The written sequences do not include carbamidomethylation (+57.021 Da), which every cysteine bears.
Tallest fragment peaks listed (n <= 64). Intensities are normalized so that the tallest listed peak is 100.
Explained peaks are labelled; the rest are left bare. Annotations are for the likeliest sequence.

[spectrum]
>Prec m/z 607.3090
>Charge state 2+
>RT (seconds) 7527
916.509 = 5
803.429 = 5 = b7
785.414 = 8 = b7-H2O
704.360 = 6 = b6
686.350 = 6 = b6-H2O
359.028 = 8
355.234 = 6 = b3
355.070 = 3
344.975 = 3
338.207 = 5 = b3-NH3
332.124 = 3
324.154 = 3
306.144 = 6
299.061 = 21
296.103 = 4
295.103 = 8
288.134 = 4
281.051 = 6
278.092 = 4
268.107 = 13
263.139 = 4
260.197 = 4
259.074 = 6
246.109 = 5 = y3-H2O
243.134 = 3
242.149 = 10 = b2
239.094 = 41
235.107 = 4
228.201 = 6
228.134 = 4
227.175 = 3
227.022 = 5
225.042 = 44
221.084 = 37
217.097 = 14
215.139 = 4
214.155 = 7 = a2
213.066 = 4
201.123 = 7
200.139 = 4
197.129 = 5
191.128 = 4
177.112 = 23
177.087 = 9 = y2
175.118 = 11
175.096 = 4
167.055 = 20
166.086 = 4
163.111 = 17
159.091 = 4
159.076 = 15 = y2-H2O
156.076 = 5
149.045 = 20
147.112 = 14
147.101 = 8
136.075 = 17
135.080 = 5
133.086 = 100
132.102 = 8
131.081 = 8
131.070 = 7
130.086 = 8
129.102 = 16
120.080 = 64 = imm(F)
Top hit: QLIFDSVFSAS - medium

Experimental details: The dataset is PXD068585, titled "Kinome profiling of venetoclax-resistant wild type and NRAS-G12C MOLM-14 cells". In terms of species, the sample is from Homo sapiens. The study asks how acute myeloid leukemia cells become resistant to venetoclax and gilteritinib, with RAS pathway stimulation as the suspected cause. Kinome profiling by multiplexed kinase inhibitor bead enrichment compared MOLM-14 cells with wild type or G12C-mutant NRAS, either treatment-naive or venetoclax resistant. Conditions of this sample: strain: MOLM-14; material: cells; genotype: NRAS G12C; extract: multiplexed kinase inhibitor bead enrichment. The peptides come from proteins digested with trypsin. Instrument = Q Exactive HF; fragmentation = HCD.